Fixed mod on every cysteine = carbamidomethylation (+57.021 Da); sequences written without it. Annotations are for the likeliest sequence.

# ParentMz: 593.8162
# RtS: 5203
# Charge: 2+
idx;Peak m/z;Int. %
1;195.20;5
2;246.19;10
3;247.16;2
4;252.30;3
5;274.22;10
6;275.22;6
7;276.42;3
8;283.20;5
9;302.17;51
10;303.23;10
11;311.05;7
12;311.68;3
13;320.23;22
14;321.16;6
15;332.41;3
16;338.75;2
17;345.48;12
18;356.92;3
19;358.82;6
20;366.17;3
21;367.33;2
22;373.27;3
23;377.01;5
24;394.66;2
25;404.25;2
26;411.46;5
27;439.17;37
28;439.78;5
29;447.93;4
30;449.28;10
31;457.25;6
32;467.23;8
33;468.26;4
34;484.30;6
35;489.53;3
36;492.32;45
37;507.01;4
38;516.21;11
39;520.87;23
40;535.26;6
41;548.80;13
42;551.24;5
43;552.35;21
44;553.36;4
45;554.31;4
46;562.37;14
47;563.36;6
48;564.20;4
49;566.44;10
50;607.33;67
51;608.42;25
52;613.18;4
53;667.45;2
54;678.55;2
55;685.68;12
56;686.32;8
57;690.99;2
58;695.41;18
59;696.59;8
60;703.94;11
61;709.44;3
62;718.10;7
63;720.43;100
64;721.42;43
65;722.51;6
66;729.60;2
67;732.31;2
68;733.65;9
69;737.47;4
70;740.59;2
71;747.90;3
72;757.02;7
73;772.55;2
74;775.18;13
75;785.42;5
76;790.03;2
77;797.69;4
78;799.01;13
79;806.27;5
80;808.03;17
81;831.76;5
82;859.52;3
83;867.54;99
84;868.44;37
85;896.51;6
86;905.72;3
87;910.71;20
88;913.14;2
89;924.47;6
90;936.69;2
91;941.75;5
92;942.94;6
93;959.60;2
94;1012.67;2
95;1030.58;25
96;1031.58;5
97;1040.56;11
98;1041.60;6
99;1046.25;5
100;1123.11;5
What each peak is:
246.19 → y2
302.17 → b2-H2O
320.23 → b2
439.17 → a3
449.28 → b3-H2O
467.23 → b3
468.26 → b3 13C
492.32 → y4
552.35 → a4
562.37 → b4-H2O
607.33 → y5
608.42 → y5 13C
695.41 → b5
696.59 → b5 13C
720.43 → y6
721.42 → y6 13C
867.54 → y7
868.44 → y7 13C
924.47 → b7-NH3
1030.58 → y8
1031.58 → y8 13C
First choice: (+27.99)-KYFIDFVAR
Conf.: 75%
Close rivals: K(+27.99)YFIDFVAR, 10%
These differ only in where the modification sits.
Precursor neutral mass: 1185.618 Da

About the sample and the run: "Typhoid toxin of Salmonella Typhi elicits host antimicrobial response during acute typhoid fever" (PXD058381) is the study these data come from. Material from Homo sapiens was analysed. Recorded for this sample: material: blood plasma, immunodepleted of 14 abundant proteins. Enzyme: trypsin. The peptide ions were fragmented by CID; the mass spectrometer was LTQ Orbitrap Elite. Expect fragment mass errors of up to 0.5 m/z.